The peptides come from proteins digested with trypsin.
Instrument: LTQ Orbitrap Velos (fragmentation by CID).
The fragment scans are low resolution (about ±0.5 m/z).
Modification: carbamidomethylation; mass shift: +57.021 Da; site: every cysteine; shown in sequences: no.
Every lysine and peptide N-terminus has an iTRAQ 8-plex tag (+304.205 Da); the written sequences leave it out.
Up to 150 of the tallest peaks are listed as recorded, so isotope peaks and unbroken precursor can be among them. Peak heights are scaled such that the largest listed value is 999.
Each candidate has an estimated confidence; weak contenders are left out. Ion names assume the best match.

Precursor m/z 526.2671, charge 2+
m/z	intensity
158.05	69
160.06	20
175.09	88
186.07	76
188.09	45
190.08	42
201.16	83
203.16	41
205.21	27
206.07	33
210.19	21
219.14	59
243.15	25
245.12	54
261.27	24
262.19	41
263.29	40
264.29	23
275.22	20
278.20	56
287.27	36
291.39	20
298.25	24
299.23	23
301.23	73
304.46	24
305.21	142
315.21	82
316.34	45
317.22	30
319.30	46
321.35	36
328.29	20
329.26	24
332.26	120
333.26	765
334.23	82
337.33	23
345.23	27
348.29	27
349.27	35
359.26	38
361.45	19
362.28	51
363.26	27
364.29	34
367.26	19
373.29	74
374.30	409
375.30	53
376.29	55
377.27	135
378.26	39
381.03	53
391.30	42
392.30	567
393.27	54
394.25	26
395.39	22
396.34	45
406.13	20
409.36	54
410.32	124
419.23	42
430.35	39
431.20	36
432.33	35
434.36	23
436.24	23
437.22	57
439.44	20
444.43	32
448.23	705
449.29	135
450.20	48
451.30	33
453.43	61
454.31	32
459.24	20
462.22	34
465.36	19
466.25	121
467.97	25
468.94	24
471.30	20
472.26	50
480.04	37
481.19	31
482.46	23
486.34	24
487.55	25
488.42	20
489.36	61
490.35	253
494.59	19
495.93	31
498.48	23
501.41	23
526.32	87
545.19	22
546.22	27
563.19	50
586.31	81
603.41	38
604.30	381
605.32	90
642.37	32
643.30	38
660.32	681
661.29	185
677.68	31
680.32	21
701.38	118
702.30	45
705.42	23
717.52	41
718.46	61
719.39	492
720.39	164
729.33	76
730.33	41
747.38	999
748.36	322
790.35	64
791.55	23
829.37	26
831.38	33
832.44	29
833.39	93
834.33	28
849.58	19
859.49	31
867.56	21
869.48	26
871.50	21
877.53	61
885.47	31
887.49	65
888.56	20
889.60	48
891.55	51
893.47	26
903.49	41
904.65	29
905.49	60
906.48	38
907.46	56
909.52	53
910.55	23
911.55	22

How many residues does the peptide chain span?
Residues: 7.

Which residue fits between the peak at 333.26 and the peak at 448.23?
The observed gap, 114.97, agrees with the residue mass of aspartate (D), 115.03.

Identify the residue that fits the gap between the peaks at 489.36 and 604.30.
The two peaks differ by 114.94; this matches aspartate (D), residue mass 115.03.

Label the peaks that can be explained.
y3 333.26, y4 448.23, y6 660.32, b1 392.30, b4 719.39, b3 604.30, y6 isotope 661.29, b4 isotope 720.39, y4 isotope 449.29, b4-H2O 701.38, b3 isotope 605.32, y1 175.09, y3-H2O 315.21, b3-H2O 586.31, b5 790.35, b6 877.53, b2 489.36, b1 isotope 393.27, b4-H2O isotope 702.30, y2 262.19, a1 364.29, b2-H2O 471.30

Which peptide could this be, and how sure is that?
- SPDDASR, 0.99